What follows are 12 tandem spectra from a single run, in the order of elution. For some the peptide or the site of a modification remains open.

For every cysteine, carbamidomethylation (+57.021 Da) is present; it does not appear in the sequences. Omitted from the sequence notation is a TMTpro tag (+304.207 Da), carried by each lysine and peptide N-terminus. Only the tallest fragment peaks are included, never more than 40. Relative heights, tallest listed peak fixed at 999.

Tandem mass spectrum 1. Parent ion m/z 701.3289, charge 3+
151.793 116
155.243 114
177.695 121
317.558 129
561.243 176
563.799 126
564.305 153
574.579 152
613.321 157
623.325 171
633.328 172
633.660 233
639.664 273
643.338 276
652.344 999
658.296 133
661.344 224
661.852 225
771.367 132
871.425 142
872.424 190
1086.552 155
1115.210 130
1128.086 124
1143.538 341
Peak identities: no ion series assigned
Matches: no confident match

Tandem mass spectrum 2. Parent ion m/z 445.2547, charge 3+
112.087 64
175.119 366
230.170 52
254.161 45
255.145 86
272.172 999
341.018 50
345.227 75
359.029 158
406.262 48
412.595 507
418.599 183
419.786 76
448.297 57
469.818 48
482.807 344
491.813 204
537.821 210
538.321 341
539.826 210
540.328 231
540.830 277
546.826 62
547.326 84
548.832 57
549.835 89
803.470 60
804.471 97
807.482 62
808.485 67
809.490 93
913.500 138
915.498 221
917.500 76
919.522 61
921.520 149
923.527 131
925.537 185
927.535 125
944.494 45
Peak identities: no ion series assigned
Matches: not identified

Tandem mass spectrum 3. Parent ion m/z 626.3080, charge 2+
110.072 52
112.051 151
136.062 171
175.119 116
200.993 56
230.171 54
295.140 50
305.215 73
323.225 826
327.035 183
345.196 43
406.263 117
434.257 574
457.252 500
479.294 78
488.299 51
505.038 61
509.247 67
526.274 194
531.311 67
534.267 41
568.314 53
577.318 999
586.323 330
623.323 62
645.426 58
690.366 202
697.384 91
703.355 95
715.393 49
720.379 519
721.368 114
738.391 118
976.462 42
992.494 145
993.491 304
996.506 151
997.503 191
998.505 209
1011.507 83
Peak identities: {"175.119": "y1 +R", "457.252": "y4 +PQG", "434.257": "b1 +E", "531.311": "b2 +P", "526.274": "y5-H3PO4", "623.323": "y6-H3PO4", "720.379": "y7-H3PO4", "697.384": "b4-H3PO4", "406.263": "a1", "577.318": "precursor-H3PO4 2+", "305.215": "tag ion"}
Matches:
- EPPS[Phospho]PQGR	0.85
Modified residues: phosphorylation on S4
Chemical formula: C44[13C]7H84N13[15N]2O19P
Calculated monoisotopic mass: 1250.5981 Da

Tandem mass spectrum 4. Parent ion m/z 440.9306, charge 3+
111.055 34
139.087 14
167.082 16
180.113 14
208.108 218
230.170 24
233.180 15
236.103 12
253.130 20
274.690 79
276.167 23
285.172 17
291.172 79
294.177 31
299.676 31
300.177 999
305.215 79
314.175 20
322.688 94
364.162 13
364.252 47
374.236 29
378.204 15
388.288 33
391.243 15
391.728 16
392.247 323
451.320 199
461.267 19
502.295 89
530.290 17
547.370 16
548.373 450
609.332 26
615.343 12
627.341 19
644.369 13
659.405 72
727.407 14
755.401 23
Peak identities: no ion series assigned
Matches: not identified

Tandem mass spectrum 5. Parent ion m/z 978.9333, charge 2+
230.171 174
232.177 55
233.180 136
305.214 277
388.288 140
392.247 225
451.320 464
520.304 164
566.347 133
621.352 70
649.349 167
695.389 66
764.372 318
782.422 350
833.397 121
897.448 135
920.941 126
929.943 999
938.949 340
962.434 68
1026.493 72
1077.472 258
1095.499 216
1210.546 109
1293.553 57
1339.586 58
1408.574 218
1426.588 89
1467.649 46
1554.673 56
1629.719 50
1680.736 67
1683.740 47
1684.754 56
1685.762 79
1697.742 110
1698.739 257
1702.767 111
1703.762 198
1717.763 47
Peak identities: no ion series assigned
Matches: no peptide assigned

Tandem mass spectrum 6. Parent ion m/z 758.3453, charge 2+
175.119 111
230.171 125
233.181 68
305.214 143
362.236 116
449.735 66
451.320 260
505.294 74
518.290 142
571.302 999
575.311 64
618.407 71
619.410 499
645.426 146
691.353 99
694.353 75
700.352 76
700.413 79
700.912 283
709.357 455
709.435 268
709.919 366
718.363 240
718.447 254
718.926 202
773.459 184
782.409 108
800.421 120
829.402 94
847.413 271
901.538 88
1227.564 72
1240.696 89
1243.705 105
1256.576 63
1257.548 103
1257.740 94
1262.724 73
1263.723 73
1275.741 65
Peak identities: {"175.119": "y1 +R", "571.302": "y5", "505.294": "b2 +AE", "691.353": "b4 +GE", "847.413": "b6-H3PO4", "709.357": "precursor-H3PO4 2+", "305.214": "tag ion"}
Matches:
- AEGESS[Phospho]PPMAR	0.45
- AEGES[Phospho]SPPMAR	0.05

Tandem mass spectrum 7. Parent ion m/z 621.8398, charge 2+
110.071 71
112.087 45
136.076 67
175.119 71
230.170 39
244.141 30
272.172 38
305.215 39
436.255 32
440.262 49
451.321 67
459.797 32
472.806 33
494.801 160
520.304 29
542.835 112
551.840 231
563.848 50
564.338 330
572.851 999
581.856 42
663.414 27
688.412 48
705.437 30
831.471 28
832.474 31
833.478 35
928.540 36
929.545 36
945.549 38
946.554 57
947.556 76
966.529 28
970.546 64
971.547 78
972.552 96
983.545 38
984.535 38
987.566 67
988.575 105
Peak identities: {"175.119": "y1 +R", "436.255": "b1 +M", "705.437": "b3 +LR", "244.141": "y2-H3PO4", "440.262": "y4-H3PO4", "688.412": "b3-NH3", "572.851": "precursor-H3PO4 2+", "112.087": "immonium R-NH3", "305.215": "tag ion"}
Matches:
- MLRPVS[Phospho]R	0.60

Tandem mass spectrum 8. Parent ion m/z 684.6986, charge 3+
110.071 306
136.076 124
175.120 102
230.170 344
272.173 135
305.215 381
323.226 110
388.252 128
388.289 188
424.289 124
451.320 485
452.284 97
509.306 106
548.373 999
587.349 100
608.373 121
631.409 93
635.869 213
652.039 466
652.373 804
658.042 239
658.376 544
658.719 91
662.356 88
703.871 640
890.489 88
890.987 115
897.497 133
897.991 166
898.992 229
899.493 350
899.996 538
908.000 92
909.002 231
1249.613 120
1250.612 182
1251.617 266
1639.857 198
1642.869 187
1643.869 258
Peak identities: {"451.320": "y1 +K", "548.373": "y2 +P", "452.284": "b1 +F", "509.306": "b2 +G", "608.373": "b3 +V", "662.356": "b10 2+", "631.409": "y3-H3PO4", "703.871": "b11-H3PO4 2+", "424.289": "a1", "652.039": "precursor-H3PO4 3+", "305.215": "tag ion", "652.373": "precursor-H3PO4 3+ 13C"}
Matches:
- FGVSTGREGQT[Phospho]PK	0.95
Modified residues: phosphorylation on T11
Chemical formula: C74[13C]14H145N20[15N]4O29P
Calculated monoisotopic mass: 2051.0698 Da

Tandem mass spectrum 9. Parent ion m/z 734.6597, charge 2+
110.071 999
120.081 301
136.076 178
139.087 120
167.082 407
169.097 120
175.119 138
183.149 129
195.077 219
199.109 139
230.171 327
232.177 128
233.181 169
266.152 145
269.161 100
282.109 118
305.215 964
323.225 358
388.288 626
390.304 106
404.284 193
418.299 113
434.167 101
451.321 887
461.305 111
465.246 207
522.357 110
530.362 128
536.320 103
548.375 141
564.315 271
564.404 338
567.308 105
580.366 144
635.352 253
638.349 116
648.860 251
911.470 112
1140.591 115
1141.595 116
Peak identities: no ion series assigned
Matches: not identified

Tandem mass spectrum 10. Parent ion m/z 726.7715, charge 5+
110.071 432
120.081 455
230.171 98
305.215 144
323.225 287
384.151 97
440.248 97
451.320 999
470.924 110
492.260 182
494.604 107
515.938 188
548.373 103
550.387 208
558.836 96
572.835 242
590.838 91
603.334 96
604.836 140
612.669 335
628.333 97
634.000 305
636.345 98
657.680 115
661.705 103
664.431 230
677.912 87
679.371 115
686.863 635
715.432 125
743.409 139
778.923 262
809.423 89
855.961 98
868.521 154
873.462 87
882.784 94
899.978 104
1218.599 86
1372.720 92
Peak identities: no ion series assigned
Matches: unidentified

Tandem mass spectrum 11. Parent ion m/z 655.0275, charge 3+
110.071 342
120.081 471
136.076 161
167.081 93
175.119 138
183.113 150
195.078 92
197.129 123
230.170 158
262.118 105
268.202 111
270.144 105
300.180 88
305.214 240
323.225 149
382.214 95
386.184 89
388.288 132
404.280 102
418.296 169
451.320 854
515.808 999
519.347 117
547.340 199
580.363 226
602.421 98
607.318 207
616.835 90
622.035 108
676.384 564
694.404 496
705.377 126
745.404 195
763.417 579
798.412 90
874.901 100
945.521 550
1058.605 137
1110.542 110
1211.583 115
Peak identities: {"451.320": "y1 +K", "580.363": "y2 +E", "694.404": "y3 +N", "418.296": "b1 +L", "547.340": "b2 +E", "676.384": "b3 +E", "763.417": "b4 +S", "745.404": "b4-H2O", "945.521": "b6-H3PO4", "1058.605": "b7-H3PO4", "519.347": "a2", "305.214": "tag ion"}
Matches:
- LEESLS[Phospho]IINEK	0.99
Modified residues: phosphorylation on S6
Chemical formula: C71[13C]14H146N15[15N]4O30P
Calculated monoisotopic mass: 1962.0572 Da

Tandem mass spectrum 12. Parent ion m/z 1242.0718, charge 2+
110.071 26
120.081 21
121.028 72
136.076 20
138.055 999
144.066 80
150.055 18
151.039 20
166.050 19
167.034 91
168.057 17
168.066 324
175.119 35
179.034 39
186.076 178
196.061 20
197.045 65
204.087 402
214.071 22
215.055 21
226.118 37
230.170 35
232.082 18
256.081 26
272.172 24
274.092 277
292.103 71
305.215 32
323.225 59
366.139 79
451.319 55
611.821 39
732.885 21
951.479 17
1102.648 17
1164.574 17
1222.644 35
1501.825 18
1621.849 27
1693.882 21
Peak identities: no ion series assigned
Matches: no peptide assigned

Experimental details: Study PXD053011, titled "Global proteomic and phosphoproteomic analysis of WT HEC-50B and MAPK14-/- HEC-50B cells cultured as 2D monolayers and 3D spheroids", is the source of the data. Species sampled: Homo sapiens. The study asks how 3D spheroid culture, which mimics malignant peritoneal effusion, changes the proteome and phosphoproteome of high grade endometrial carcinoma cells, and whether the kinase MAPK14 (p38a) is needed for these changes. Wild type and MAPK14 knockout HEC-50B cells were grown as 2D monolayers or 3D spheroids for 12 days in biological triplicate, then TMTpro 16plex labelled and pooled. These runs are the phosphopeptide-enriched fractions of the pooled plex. Digestion protease: trypsin. Acquisition details: instrument Orbitrap Exploris 480, fragmentation HCD.